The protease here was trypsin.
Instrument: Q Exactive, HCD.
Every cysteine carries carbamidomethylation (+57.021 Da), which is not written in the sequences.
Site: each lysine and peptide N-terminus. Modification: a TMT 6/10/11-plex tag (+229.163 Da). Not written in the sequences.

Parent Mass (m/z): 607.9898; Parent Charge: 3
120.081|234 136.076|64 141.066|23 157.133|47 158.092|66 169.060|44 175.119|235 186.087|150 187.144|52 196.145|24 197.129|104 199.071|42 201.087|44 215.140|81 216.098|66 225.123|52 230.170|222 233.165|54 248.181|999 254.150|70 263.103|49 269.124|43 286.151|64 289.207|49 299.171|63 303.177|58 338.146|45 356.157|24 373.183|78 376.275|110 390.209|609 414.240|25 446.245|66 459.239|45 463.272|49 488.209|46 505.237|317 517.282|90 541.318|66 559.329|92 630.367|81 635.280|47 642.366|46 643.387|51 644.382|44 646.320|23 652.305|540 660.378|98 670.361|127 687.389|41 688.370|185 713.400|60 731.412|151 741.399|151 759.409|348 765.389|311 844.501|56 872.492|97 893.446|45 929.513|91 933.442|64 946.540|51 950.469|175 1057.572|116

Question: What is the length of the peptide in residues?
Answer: Residue count: 14.

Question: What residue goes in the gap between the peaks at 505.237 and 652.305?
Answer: Observed difference: 147.068. Matching residue: phenylalanine (F). Residue mass: 147.068.

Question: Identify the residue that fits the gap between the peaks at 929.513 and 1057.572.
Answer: The separation is 128.059, consistent with glutamine (Q) at residue mass 128.059.

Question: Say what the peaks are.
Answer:
120.081  immonium F
158.092  y1-NH3
175.119  y1
186.087  int. GQ
201.087  int. EA
216.098  int. SQ
230.170  whole tag
263.103  int. FD
286.151  y2-NH3
299.171  int. LGQ
303.177  y2
373.183  y3-NH3
390.209  y3
488.209  y4-NH3
505.237  y4
541.318  b3-H2O
559.329  b3
635.280  y5-NH3
652.305  y5
660.378  a4
670.361  b4-H2O
688.370  b4
731.412  a5
741.399  b5-H2O
759.409  b5
765.389  y6
844.501  a6
872.492  b6
893.446  y7
929.513  b7
933.442  y8-NH3
950.469  y8
1057.572  b8

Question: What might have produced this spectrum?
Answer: ELSEALGQIFDSQR
How sure: 99%

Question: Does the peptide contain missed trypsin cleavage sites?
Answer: No site was missed.

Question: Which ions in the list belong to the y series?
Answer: y1, y2, y3, y4, y5, y6, y7 and y8.